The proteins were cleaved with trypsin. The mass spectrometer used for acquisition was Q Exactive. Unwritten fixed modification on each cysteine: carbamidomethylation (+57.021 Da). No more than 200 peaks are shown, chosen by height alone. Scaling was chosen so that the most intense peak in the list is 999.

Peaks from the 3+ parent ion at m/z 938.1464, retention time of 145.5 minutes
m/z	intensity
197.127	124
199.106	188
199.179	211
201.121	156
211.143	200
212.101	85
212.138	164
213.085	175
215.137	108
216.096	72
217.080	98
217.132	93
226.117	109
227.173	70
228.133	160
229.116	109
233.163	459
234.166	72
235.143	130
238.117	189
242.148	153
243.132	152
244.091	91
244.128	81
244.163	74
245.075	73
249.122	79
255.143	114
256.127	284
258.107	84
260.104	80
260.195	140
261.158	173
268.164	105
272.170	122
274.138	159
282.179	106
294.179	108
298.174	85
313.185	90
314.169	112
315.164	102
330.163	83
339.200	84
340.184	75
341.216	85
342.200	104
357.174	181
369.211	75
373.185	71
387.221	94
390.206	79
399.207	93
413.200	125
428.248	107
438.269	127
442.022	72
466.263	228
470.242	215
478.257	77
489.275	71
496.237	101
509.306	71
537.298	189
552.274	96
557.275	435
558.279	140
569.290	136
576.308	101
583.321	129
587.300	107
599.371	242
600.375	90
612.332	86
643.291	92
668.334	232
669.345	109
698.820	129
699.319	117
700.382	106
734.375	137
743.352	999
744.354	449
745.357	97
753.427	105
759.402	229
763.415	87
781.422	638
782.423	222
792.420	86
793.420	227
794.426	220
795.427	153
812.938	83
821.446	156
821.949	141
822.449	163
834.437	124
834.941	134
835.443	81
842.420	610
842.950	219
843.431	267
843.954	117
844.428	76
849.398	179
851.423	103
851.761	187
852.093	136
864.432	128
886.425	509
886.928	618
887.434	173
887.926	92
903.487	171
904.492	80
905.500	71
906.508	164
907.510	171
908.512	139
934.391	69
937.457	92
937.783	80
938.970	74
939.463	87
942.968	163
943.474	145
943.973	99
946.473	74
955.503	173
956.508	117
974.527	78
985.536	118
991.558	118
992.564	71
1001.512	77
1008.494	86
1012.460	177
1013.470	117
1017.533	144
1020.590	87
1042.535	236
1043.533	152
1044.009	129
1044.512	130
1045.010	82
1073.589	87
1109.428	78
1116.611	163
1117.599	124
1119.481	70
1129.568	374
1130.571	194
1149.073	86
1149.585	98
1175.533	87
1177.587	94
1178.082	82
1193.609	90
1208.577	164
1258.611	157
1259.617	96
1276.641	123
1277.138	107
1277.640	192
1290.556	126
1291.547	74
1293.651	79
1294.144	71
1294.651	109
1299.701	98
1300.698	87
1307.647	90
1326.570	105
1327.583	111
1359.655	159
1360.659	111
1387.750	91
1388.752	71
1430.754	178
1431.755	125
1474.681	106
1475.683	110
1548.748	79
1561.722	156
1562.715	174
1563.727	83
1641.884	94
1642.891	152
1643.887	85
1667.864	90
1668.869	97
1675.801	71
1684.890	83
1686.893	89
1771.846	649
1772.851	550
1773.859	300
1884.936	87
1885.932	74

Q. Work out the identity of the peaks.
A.
399.207 y3 +SHR
470.242 y4 +A
557.275 y5 +S
743.352 y6 +W
842.420 y7 +V
955.503 y8 +L
478.257 y8++
1042.535 y9 +S
1129.568 y10 +S
1258.611 y11 +E
1359.655 y12 +T
1474.681 y13 +D
1561.722 y14 +S
1771.846 y16 +PL
886.425 y16++
1884.936 y17 +L
942.968 y17++
1008.494 y18++ +M
1044.009 y19++ +A
1149.073 y21++ +PI
1177.587 y22++ +G
1276.641 y24++ +PT
851.423 y24+++
261.158 b2 +FL
413.200 y7-NH3++
233.163 a2
238.117 int PTG-H2O
256.127 int PTG
268.164 int GPI
282.179 int PIA
298.174 int PLS
339.200 int GPIA
369.211 int LPTG
373.185 int VWS
387.221 int SSLV
466.263 int PTGPI
537.298 int PTGPIA
643.291 int PLSDTE
234.166 a2 isotope
558.279 y5 isotope
744.354 y6 isotope
745.357 y6 2nd isotope
843.431 y7 isotope
844.428 y7 2nd isotope
851.761 y24+++ isotope
852.093 y24+++ 2nd isotope
886.928 y16++ isotope
887.434 y16++ 2nd isotope
943.474 y17++ isotope
943.973 y17++ 2nd isotope
956.508 y8 isotope
1043.533 y9 isotope
1044.512 y19++ isotope
1045.010 y19++ 2nd isotope
1130.571 y10 isotope
1178.082 y22++ isotope
1259.617 y11 isotope
1277.138 y24++ isotope
1277.640 y24++ 2nd isotope
1360.659 y12 isotope
1475.683 y13 isotope
1562.715 y14 isotope
1563.727 y14 2nd isotope
1772.851 y16 isotope
1773.859 y16 2nd isotope
1885.932 y17 isotope

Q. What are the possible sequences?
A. FLPTGPIAMLPLSDTESSLVWSASHR [0.99]